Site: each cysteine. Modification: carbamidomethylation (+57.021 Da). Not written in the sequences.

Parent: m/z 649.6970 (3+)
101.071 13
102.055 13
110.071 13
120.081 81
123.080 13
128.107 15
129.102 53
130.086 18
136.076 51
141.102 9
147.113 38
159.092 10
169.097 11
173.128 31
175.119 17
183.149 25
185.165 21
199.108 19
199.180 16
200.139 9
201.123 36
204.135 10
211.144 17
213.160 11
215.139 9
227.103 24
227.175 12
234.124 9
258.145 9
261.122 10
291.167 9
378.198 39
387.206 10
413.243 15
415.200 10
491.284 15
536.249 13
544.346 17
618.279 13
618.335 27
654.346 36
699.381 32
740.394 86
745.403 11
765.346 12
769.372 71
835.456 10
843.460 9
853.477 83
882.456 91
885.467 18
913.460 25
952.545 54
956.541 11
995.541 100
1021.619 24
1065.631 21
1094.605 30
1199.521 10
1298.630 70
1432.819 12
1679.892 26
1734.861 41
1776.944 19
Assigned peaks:
  147.113 y(1)+
  204.135 y(2)+
  291.167 y(3)+
  378.198 y(4)+
  491.284 y(5)+
  654.346 y(6)+
  769.372 y(7)+
  882.456 y(8)+
  995.541 y(9)+
  1094.605 y(10)+
  740.394 b(7)+
  853.477 b(8)+
  952.545 b(9)+
  1065.631 b(10)+
  129.102 y(1)-H2O+
  130.086 y(1)-NH3+
  173.128 IS-CO internal
  185.165 IV-CO internal
  199.108 EP-CO internal
  199.180 LL-CO internal
  201.123 IS internal
  213.160 IV internal
  227.103 EP internal
  227.175 LL internal
  258.145 KE internal
  102.055 immonium E
  136.076 immonium Y
Proposed sequence: IKEPSANIVLLDYISSGK - 99%
Mods: none | Molecular formula: C88H147N21O28 | Error: -1.7 ppm | Share of listed intensity explained: 59% | Bond coverage: 11 of 17 | Source protein: LOW QUALITY PROTEIN: ER membrane protein complex subunit 8/9 homolog (LOC107764945, A0AC58SDT7) | Position in protein: 161-178 | Measured neutral mass: 1946.069 Da | Order not fixed by the main ion series: I1-N7

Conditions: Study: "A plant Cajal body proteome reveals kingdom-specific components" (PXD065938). Species of origin: Nicotiana benthamiana. The protease used was trypsin. Fragment peaks have been charge-reduced to 1+ wherever their charge could be determined.